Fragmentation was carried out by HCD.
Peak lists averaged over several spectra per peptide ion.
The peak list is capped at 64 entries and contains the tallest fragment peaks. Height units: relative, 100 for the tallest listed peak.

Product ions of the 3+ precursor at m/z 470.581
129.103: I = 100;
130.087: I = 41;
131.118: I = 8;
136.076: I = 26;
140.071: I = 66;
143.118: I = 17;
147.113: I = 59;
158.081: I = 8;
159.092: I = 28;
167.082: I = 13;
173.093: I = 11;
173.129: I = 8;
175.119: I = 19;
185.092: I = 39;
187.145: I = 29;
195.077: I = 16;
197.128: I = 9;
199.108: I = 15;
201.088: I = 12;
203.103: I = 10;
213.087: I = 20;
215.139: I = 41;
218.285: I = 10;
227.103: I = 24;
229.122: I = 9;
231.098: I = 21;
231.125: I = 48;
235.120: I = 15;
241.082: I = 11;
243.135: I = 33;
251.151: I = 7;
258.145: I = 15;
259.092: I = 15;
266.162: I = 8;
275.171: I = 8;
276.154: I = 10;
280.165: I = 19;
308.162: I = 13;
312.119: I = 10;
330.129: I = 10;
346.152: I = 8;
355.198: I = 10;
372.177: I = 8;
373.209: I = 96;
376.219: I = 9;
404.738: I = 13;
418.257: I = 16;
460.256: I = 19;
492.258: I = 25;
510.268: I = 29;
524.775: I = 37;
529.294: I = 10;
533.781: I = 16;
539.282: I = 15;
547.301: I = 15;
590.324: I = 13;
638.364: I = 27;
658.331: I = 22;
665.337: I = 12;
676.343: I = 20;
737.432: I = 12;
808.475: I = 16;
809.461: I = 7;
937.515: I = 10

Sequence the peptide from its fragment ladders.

The neutral mass is 1408.721 Da for the 3+ precursor at m/z 470.581.

The y ladder begins at 19.018 (water plus a proton) and is read from the C-terminus:
y1 147.113: +128.095 = K
y2 276.154: +129.041 = E
y3 373.209: +97.055 = P
y4 510.268: +137.059 = H
y5 638.364: +128.096 = K
y6 737.432: +99.068 = V
y7 808.475: +71.043 = A
y8 937.515: +129.040 = maybe E
From: last y ion; to: whole peptide (MH+); difference: 472.21 = an open gap

Together the steps give (472.21 Da)(129.040 Da)AVKHPEK, with each open stretch written as its mass.

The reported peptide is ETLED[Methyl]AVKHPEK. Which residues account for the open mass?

- ETLE: calculated 472.217, observed 472.21
- D[Methyl]: calculated 129.043, observed 129.040
Peptide mass: 1408.720 Da (calculated).

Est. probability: 0.95
Fragment annotation: 129.103 = y1-H2O, 373.209 = y3, 147.113 = y1, 130.087 = y1-NH3, 524.775 = y9-H2O(2+), 510.268 = y4, 638.364 = y5, 492.258 = y4-H2O, 231.098 = b2, 213.087 = b2-H2O, 460.256 = y8-H2O(2+), 808.475 = y7, 533.781 = y9(2+), 258.145 = y2-H2O, 590.324 = y10(2+), 404.738 = y7(2+), 737.432 = y6, 203.103 = a2, 276.154 = y2, 330.129 = ED[Methyl]A internal, 312.119 = ED[Methyl]A-H2O internal, 937.515 = y8, 355.198 = y3-H2O, 372.177 = LED[Methyl] internal